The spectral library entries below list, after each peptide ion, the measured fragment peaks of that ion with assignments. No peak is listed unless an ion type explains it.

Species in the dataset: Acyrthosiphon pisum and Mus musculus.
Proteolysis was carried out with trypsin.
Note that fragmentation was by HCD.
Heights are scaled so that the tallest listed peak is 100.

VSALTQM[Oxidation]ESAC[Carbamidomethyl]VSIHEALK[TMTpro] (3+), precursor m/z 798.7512
110.0713 34 immonium H
157.1335 12 internal-AL-CO
159.0764 7 internal-SA
159.1128 9 a2
169.0972 38 b2-H2O
185.1285 8 internal-AL
187.1077 15 b2
187.1441 4 internal-LT-CO
197.1285 5 internal-LT-H2O
212.1031 7 internal-TQ-H2O
215.1391 9 internal-LT
230.1136 18 internal-TQ
240.1344 100 b3-H2O
258.1450 25 b3
259.0748 8 internal-M[Oxidation]E-H2O
267.1088 8 internal-HE
268.1657 6 internal-ALT-H2O
272.1607 9 internal-SAL
276.1014 3 internal-QM[Oxidation]
277.0854 8 internal-M[Oxidation]E
286.1764 5 internal-ALT
305.2146 7 whole tag
338.1460 4 internal-HEA
343.2341 13 a4
364.1176 3 internal-M[Oxidation]ES
371.2291 7 b4
373.2083 6 internal-SALT
377.1491 4 internal-TQM[Oxidation]
451.2766 28 y5^2+
451.3200 59 y1
454.2663 6 b5-H2O
467.2252 4 internal-SIHE
472.2762 4 b5
506.1913 3 internal-TQM[Oxidation]E
507.8176 4 y6^2+
551.3333 12 y7^2+
564.4044 41 y2
600.8676 5 y8^2+
601.3691 6 y8^2+ M+1
635.4417 70 y3
680.8830 16 y9^2+
716.4005 15 y10^2+
746.4738 8 y4-H2O
759.9174 28 y11^2+
764.4839 67 y4
815.4332 8 y12-H2O^2+
824.4388 23 y12^2+
865.9578 20 y13-CH4SO^2+
897.9568 21 y13^2+
901.5431 83 y5
929.9854 6 y14-CH4SO^2+
952.9794 3 y14-H2O^2+
953.4759 12 y14-NH3^2+
961.9861 4 y14^2+
962.4871 5 y14^2+ M+1
980.5117 11 y15-CH4SO^2+
981.0126 16 y15-CH4SO^2+ M+1
1012.5093 8 y15^2+
1013.0117 13 y15^2+ M+1
1014.6279 15 y6
1101.6598 39 y7
1200.7288 10 y8
1360.7589 8 y9
1431.7961 4 y10
1518.8297 4 y11
Posterior probability: 0.99

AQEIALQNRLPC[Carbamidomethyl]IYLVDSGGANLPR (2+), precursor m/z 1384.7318
112.0870 4 immonium R-NH3
136.0757 5 immonium Y
158.0924 3 y1-NH3
175.1189 14 y1
183.0763 3 b2-NH3
200.1031 10 b2
255.1455 17 y2-NH3
272.1718 17 y2
329.1458 14 b3
368.2289 3 y3-NH3
371.1758 3 internal-LPC[Carbamidomethyl]
385.2561 4 y3
442.2299 5 b4
482.2722 4 y4-NH3
513.2664 7 b5
626.3505 3 b6
647.3231 2 internal-PC[Carbamidomethyl]IYL
684.3799 4 y7
753.4021 2 y8-H2O
754.4100 3 b7
771.4108 100 y8
886.4382 8 y9
985.5035 4 y10
1007.5285 2 b9-NH3
1024.5535 15 b9
1098.5901 4 y11
1137.6389 9 b10
1220.6659 4 y22^2+
1261.6562 8 y12
1376.2274 20 precursor-NH3^2+
1376.7201 48 b12-H2O
1479.8105 2 a13
1507.7968 3 b13
1508.8048 3 b13 M+1
1631.8214 17 y15
1632.8251 23 y15 M+1
1744.9031 4 y16
1745.9075 5 y16 M+1
Posterior probability: 0.99

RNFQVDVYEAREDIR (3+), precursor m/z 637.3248
112.0869 8 immonium R-NH3
120.0808 7 immonium F
136.0757 23 immonium Y
157.1084 6 y1-H2O
158.0924 6 y1-NH3
173.0921 4 internal-EA-CO
175.1190 34 y1
201.0871 4 internal-EA
215.1028 2 internal-VD
254.1250 3 b2-NH3
271.1766 6 y2-NH3
288.2032 100 y2
380.2086 7 y6^2+
418.2200 4 b3
472.2153 11 internal-ARED
529.2512 2 b4-NH3
532.2719 3 y4
546.2784 7 b4
575.7962 7 y9^2+
576.2976 8 y9^2+ M+1
617.3523 3 a5
631.6465 4 precursor-NH3^3+
631.9812 7 precursor-NH3^3+ M+1
645.3466 3 b5
689.8484 2 b11^2+
690.3468 3 b11^2+ M+1
742.3854 5 y6-NH3
743.3435 10 b6-NH3
754.3666 3 b12^2+
754.8692 4 b12^2+ M+1
760.3735 39 b6
803.3691 11 b13-NH3^2+
803.8699 18 b13-NH3^2+ M+1
811.8815 39 b13^2+
812.3830 74 b13^2+ M+1
859.4419 9 b7
871.4267 6 y7-NH3
877.4321 3 y14^2+
877.9308 6 y14^2+ M+1
1022.5066 4 b8
1034.4896 6 y8-NH3
1123.5529 4 a9
1151.5487 8 b9
Posterior probability: 0.99